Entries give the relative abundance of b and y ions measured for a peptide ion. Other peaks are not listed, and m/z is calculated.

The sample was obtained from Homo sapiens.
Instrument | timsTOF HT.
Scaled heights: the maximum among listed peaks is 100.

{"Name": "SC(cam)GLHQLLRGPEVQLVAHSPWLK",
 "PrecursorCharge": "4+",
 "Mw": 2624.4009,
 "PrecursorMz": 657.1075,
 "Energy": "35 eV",
 "peakList": [[248.070, 36.6, "b2"], [260.197, 52.7, "y2"], [305.091, 41.2, "b3"], [384.214, 55.0, "y6^2"], [419.732, 64.1, "y7^2"], [446.276, 42.7, "y3"], [533.285, 38.2, "b9^2"], [543.329, 100.0, "y4"], [555.234, 26.7, "b5"], [561.795, 45.8, "b10^2"], [589.838, 44.3, "y10^2"], [610.322, 35.9, "b11^2"], [630.361, 67.9, "y5"], [639.372, 26.0, "y11^2"], [674.843, 31.3, "b12^2"], [683.293, 25.2, "b6"], [724.377, 54.2, "b13^2"], [752.420, 28.2, "y13^2"], [767.420, 75.6, "y6"], [780.930, 41.2, "y14^2"], [788.407, 73.3, "b14^2"], [796.377, 48.1, "b7"], [838.457, 45.0, "y7"], [844.949, 43.5, "b15^2"], [858.981, 45.8, "y15^2"], [894.483, 32.1, "b16^2"], [909.461, 28.2, "b8"], [915.523, 57.3, "y16^2"], [930.001, 68.7, "b17^2"], [937.525, 38.2, "y8"], [972.065, 67.2, "y17^2"], [998.531, 42.7, "b18^2"], [1036.094, 42.7, "y18^2"], [1042.047, 35.9, "b19^2"], [1050.609, 22.9, "y9"], [1065.562, 84.7, "b9"], [1122.584, 28.2, "b10"], [1178.668, 47.3, "y10"], [1348.679, 32.8, "b12"]]}

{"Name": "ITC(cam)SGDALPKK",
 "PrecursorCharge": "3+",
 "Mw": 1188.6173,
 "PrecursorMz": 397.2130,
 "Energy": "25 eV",
 "peakList": [[275.208, 46.7, "y2"], [372.261, 100.0, "y3"], [485.345, 41.1, "y4"], [488.250, 57.0, "y9^2"], [556.382, 40.2, "y5"], [671.409, 33.6, "y6"], [728.430, 23.4, "y7"], [815.462, 41.1, "y8"]]}

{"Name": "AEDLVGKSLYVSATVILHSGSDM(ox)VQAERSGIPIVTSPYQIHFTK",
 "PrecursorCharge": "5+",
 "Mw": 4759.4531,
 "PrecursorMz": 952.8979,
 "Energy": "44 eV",
 "peakList": [[248.160, 20.5, "y2"], [316.114, 27.6, "b3"], [395.229, 32.1, "y3"], [429.198, 39.2, "b4"], [468.751, 9.7, "y7^2"], [517.277, 100.0, "y8^2"], [528.266, 33.3, "b5"], [532.288, 50.8, "y4"], [538.785, 14.3, "b10^2"], [560.793, 43.7, "y9^2"], [585.288, 11.8, "b6"], [588.319, 12.9, "b11^2"], [611.317, 18.8, "y10^2"], [631.835, 16.7, "b12^2"], [645.372, 23.4, "y5"], [660.851, 14.3, "y11^2"], [667.354, 31.6, "b13^2"], [713.383, 16.7, "b7"], [717.393, 6.7, "y12^2"], [717.877, 37.1, "b14^2"], [765.919, 18.2, "y13^2"], [767.412, 5.7, "b15^2"], [773.430, 26.6, "y6"], [800.415, 8.2, "b8"], [823.954, 21.9, "b16^2"], [880.496, 15.6, "b17^2"], [913.499, 16.9, "b9"], [936.494, 32.5, "y7"], [949.025, 12.7, "b18^2"], [992.541, 10.5, "b19^2"], [1033.547, 96.2, "y8"], [1037.060, 17.3, "y18^2"], [1064.568, 9.5, "b21^2"], [1072.579, 10.1, "y19^2"], [1076.562, 15.4, "b10"], [1120.579, 24.3, "y9"], [1122.081, 19.8, "b22^2"], [1175.631, 8.0, "b11"], [1186.142, 7.6, "y21^2"], [1195.599, 13.1, "b23^2"], [1221.626, 39.7, "y10"], [1245.133, 14.5, "b24^2"], [1259.660, 18.8, "y22^2"], [1262.663, 7.0, "b12"], [1309.162, 14.3, "b25^2"], [1320.695, 10.6, "y11"], [1333.700, 11.0, "b13"], [1344.681, 8.7, "b26^2"], [1360.689, 10.6, "y24^2"], [1389.200, 8.2, "y25^2"], [1409.202, 5.5, "b27^2"], [1434.747, 10.3, "b14"], [1530.832, 11.6, "y13"]]}

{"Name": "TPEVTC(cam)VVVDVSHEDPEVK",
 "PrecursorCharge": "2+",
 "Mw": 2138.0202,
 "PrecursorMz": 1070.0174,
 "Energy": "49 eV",
 "peakList": [[199.108, 2.2, "b2"], [246.181, 7.4, "y2"], [328.150, 16.5, "b3"], [375.224, 1.5, "y3"], [427.219, 21.8, "b4"], [472.277, 100.0, "y4"], [528.266, 13.7, "b5"], [587.304, 7.4, "y5"], [688.297, 7.6, "b6"], [716.346, 2.8, "y6"], [787.365, 20.1, "b7"], [853.405, 11.5, "y7"], [886.434, 13.3, "b8"], [940.437, 14.1, "y8"], [985.502, 4.3, "b9"], [1039.505, 5.3, "y9"], [1100.529, 8.1, "b10"], [1154.532, 20.9, "y10"], [1199.598, 3.2, "b11"], [1253.601, 22.2, "y11"], [1286.630, 2.8, "b12"], [1352.669, 3.7, "y12"], [1423.689, 1.2, "b13"], [1451.738, 1.7, "y13"], [1552.731, 2.3, "b14"], [1611.768, 2.6, "y14"], [1667.758, 4.6, "b15"]]}

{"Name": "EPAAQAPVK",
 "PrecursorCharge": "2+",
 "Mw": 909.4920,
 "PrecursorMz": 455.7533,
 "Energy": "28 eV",
 "peakList": [[298.140, 100.0, "b3"], [343.234, 66.7, "y3"], [414.271, 60.0, "y4"], [542.330, 60.0, "y5"], [613.367, 35.5, "y6"], [684.404, 47.8, "y7"]]}

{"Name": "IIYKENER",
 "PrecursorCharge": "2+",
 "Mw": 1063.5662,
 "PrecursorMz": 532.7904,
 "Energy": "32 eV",
 "peakList": [[418.204, 32.2, "y3"], [547.247, 71.8, "y4"], [675.342, 41.8, "y5"], [838.405, 100.0, "y6"], [951.489, 36.1, "y7"]]}

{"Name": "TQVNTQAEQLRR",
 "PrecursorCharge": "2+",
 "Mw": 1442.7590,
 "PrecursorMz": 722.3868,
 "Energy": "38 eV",
 "peakList": [[329.182, 100.0, "b3"], [443.225, 37.9, "b4"], [572.363, 71.2, "y4"], [772.442, 72.4, "y6"], [1001.549, 87.4, "y8"], [1115.592, 48.3, "y9"], [1214.660, 52.9, "y10"], [1269.655, 29.9, "b11"]]}

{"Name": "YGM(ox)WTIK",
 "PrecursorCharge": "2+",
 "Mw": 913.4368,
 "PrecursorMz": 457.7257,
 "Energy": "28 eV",
 "peakList": [[260.197, 23.0, "y2"], [361.245, 34.5, "y3"], [547.324, 100.0, "y4"], [694.359, 72.6, "y5"], [751.381, 55.8, "y6"]]}

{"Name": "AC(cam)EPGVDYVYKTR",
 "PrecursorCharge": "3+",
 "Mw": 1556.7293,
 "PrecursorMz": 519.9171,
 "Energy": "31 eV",
 "peakList": [[232.075, 76.8, "b2"], [276.167, 78.4, "y2"], [404.262, 56.0, "y3"], [415.232, 83.2, "y6^2"], [472.745, 72.8, "y7^2"], [522.280, 57.6, "y8^2"], [550.790, 81.6, "y9^2"], [567.325, 100.0, "y4"], [599.317, 68.8, "y10^2"], [663.838, 36.0, "y11^2"], [666.393, 75.2, "y5"], [829.457, 32.8, "y6"], [944.484, 75.2, "y7"], [1043.552, 36.8, "y8"], [1100.573, 18.4, "y9"], [1197.626, 47.2, "y10"]]}

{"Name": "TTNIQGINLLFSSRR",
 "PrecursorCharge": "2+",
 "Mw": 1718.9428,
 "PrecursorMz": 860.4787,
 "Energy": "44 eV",
 "peakList": [[331.220, 23.2, "y2"], [418.252, 25.2, "y3"], [430.230, 100.0, "b4"], [558.288, 25.8, "b5"], [955.521, 22.5, "b9"], [992.564, 36.4, "y8"], [1162.669, 30.5, "y10"], [1545.838, 17.9, "b14"]]}